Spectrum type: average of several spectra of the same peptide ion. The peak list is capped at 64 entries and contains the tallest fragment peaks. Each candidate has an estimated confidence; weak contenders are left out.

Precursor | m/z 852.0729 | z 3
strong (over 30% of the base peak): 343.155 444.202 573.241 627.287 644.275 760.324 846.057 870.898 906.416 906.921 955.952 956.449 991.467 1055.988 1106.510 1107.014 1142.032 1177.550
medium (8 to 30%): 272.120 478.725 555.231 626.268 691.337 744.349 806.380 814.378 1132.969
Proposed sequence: AEAATEAVAEETKPAEPVPEEEEK
Assignment confidence: 99%
Chemical formula: C108H172N26O45
Share of listed intensity explained: 95%
Order not shown by the fragments: A1-E2, E11-T12, P14-E16, P17-V18, P19-K24
Peak labels: {"272.120": "b3+", "343.155": "b4+", "444.202": "b5+", "478.725": "y8++", "555.231": "b6-H2O+", "573.241": "b6+", "626.268": "b7-H2O+", "627.287": "y11++", "644.275": "b7+", "691.337": "y12++", "760.324": "y6+", "806.380": "y14++", "814.378": "b9+", "846.057": "p-H2O+++", "870.898": "y15++", "906.416": "y16++", "906.921": "y16++ 13C", "955.952": "y17++", "956.449": "y8+", "991.467": "y18++", "1055.988": "y19++", "1106.510": "y20++", "1107.014": "y20++ 13C", "1142.032": "y21++", "1177.550": "y22++"}

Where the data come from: Organism of origin: Zea mays. Acquired with CID fragmentation.